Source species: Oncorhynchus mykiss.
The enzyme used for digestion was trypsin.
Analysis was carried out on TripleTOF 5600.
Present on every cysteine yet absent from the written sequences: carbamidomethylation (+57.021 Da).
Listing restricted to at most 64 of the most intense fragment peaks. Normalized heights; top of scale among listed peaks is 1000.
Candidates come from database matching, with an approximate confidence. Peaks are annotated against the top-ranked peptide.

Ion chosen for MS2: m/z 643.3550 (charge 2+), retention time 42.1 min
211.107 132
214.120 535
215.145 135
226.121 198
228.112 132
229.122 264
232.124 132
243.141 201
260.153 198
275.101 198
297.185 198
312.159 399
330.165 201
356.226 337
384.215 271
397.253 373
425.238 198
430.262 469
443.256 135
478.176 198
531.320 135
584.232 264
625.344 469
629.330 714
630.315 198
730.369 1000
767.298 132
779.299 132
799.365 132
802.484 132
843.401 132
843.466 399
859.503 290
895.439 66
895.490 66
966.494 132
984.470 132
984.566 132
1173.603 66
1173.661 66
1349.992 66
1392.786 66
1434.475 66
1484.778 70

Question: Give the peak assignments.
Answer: 730.369 -> y6; 629.330 -> y5; 312.159 -> b3-H2O; 843.466 -> y7; 229.122 -> b2; 330.165 -> b3; 425.238 -> b4-H2O; 443.256 -> b4; 211.107 -> b2-H2O

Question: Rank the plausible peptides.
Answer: IDTLLTPQEQK
Conf.: secure

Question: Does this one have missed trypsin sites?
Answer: Missed cleavages: none.

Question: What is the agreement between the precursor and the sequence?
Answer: Since the calculated m/z is 643.3535, the error works out to +2.3 ppm.

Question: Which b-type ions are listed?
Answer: b2, b3 and b4.